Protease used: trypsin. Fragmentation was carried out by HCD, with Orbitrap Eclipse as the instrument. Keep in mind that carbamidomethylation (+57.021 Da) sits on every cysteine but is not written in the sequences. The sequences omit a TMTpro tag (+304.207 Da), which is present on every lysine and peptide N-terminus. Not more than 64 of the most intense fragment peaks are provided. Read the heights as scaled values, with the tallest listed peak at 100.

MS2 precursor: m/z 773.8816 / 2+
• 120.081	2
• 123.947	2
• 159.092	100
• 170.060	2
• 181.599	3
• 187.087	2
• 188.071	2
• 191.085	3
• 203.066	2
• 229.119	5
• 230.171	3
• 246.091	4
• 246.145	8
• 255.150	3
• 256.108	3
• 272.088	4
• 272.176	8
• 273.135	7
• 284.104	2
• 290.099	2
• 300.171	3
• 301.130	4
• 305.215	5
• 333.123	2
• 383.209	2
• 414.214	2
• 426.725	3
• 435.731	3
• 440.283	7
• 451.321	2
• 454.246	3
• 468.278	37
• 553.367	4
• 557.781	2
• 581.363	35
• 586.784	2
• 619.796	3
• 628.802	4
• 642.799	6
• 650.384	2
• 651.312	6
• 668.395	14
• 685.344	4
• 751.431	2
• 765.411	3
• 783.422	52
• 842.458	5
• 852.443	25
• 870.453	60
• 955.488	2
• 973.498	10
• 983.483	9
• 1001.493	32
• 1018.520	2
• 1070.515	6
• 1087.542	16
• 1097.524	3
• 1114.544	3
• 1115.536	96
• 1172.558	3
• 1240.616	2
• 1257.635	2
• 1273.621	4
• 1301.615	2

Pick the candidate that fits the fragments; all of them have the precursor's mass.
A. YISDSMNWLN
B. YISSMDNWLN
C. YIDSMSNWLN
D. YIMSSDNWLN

A: YISDSMNWLN. The matched b and y ions number 9 for A, 7 for B, 7 for C and 6 for D.

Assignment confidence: almost certain, 99%
Labelled peaks: 246.145 -> y2 | 468.278 -> b1 | 581.363 -> b2 | 668.395 -> b3 | 783.422 -> b4 | 870.453 -> b5 | 1001.493 -> b6 | 1115.536 -> b7 | 1301.615 -> b8 | 229.119 -> y2-NH3 | 414.214 -> y3-H2O | 650.384 -> b3-H2O | 765.411 -> b4-H2O | 852.443 -> b5-H2O | 983.483 -> b6-H2O | 1097.524 -> b7-H2O | 440.283 -> a1 | 553.367 -> a2 | 842.458 -> a5 | 973.498 -> a6 | 1087.542 -> a7 | 1273.621 -> a8 | 203.066 -> SD internal | 246.091 -> MN internal | 272.088 -> SDS-H2O internal | 272.176 -> WL-CO internal | 273.135 -> NW-CO internal | 290.099 -> SDS internal | 300.171 -> WL internal | 301.130 -> NW internal | 333.123 -> SMN internal | 159.092 -> imm(W) | 305.215 -> tag ion